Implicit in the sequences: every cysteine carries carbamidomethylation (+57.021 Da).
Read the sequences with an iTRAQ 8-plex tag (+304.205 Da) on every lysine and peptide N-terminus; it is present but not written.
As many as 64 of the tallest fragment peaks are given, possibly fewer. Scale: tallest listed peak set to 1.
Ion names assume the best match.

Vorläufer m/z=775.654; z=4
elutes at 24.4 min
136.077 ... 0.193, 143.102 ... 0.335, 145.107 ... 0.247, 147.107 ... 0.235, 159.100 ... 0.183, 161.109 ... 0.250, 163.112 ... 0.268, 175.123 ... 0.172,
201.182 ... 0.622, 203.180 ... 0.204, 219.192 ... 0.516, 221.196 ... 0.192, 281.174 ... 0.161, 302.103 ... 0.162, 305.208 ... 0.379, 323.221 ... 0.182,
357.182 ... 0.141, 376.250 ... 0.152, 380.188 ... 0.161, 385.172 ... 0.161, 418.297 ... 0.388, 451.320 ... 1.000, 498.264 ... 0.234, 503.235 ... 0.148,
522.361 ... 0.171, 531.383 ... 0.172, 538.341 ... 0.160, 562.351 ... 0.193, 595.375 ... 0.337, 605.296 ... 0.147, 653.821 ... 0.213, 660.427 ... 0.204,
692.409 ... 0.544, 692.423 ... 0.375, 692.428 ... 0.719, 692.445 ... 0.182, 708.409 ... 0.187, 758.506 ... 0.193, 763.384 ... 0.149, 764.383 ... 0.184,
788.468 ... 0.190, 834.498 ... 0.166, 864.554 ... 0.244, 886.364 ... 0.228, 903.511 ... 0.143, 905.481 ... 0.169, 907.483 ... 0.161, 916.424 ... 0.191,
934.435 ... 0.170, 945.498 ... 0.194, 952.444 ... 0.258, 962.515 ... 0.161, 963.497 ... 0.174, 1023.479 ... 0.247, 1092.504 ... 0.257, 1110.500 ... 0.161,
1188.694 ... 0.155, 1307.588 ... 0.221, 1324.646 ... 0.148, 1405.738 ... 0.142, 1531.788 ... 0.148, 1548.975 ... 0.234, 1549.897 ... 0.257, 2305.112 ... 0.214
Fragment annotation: 451.32 y1; 538.34 y2; 595.38 y3; 692.42 y4; 764.38 b4; 952.44 b6; 1023.48 b7; 1110.50 b8; 1324.65 b10; 934.44 b6-H2O; 1092.50 b8-H2O; 1405.74 b11-H2O; 385.17 internal PASE
Likeliest peptide: SNEESTASLTVPASELSADDVPGSK [fairly high, 90%]
Calculated monoisotopic mass: 3098.5717 Da; Backbone bonds with an ion: 9 of 24; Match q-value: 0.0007; Order taken from the database: S1-E4, S5-T6, L9-T10, V11-V21

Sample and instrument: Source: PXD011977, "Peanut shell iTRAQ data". The sample derives from Arachis hypogaea. Recorded for this sample: run type: fraction series; material: shell; extract: high-pH reversed-phase peptide fraction; itraq channels: mixed treatment conditions. Cleavage enzyme: trypsin. Spectra from TripleTOF 5600.